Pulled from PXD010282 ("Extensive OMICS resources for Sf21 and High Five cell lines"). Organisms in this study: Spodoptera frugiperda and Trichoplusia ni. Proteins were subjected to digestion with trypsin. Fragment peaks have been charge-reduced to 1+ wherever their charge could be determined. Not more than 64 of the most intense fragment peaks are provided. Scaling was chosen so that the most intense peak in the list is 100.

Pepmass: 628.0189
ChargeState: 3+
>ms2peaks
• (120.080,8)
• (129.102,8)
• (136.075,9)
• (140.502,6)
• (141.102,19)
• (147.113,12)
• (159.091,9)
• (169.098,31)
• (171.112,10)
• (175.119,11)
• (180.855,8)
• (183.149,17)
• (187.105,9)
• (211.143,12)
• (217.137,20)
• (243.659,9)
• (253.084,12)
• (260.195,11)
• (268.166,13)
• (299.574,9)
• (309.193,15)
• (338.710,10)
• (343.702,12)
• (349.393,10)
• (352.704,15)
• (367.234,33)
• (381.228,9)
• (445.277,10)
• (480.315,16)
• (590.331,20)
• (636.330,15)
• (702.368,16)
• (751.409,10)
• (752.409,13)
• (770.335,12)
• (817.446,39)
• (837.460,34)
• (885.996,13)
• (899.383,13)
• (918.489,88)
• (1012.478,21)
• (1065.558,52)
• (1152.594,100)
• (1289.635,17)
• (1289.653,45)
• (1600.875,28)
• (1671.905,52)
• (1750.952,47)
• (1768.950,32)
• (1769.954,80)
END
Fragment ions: 147.11: y1 +K; 260.20: y2 +L; 445.28: y4 +QG; 817.45: y8; 918.49: y9 +T; 1065.56: y10 +F; 1152.59: y11 +S; 1289.65: y12 +H; 751.41: y14++ +VI; 1600.88: y15 +V; 1671.91: y16 +A; 1768.95: y17 +P; 211.14: b2 +LP; 480.32: b5 +AVV; 129.10: y1-H2O; 636.33: y12-H2O++; 1750.95: y17-H2O; 183.15: a2; 141.10: internal PA-CO; 169.10: internal PA; 171.11: internal AV; 268.17: internal PAV; 367.23: internal PAVV; 120.08: immonium F
Matches:
1. LPAVVIHSFTGSVEQGLK	99%
PTMs: none; Chemical formula: C86H140N22O25; Error: -0.6 ppm; Intensity explained: 63%; Residues the ladder does not order: G11-E14, Q15-G16